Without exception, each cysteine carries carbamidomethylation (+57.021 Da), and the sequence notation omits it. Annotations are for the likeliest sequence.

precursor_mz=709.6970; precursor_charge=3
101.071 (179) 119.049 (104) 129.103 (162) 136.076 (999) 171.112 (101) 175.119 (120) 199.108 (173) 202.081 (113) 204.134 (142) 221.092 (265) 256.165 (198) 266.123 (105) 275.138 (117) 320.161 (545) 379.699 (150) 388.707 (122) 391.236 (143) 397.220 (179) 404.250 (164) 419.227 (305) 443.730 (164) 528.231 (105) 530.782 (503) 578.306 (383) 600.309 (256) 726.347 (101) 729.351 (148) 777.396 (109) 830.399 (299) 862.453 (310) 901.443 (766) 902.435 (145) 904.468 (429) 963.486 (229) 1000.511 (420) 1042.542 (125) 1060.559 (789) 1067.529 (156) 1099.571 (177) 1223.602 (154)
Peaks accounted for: 101.071 -> immonium Q, 129.103 -> y1-H2O, 136.076 -> immonium Y, 171.112 -> int(IG), 199.108 -> int(PT), 204.134 -> y2, 266.123 -> int(QH), 379.699 -> b7-H2O 2+, 388.707 -> b7 2+, 404.250 -> y4, 443.730 -> b8-H2O 2+, 530.782 -> y10 2+, 578.306 -> b5, 862.453 -> y8, 904.468 -> b8, 963.486 -> y9, 1042.542 -> y10-H2O, 1060.559 -> y10, 1067.529 -> b9, 1223.602 -> y11
Peptide call: LAQHQPTQYPTSEELSIGK (confidence 90%)
Elemental formula: C93H147N25O32
Mass error: +2.2 ppm
Matched intensity: 55%
Backbone bonds with an ion: 8 of 18
Measured neutral mass: 2126.069 Da
Order not shown by the fragments: L1-Q5, P6-T7, S12-L15, S16-I17, G18-K19
Probable second peptide in the scan: YGVVVATEGPEAAR/2 at m/z 709.87, with 175.119 -> y1, 221.092 -> b2, 320.161 -> b3, 419.227 -> b4, 600.309 -> y6, 729.351 -> y7, 830.399 -> y8, 901.443 -> y9, 1000.511 -> y10, 1099.571 -> y11

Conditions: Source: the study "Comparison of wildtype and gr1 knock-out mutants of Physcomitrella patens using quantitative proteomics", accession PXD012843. Sample origin: Physcomitrium patens. Conditions of this sample: material: protonema; treatment: high light; time: 1 h; mixed genotypes: wild type background (plastid roGFP2 sensor line) and gr1 knockout. For digestion, trypsin was used. Which instrument and fragmentation? Q Exactive and HCD.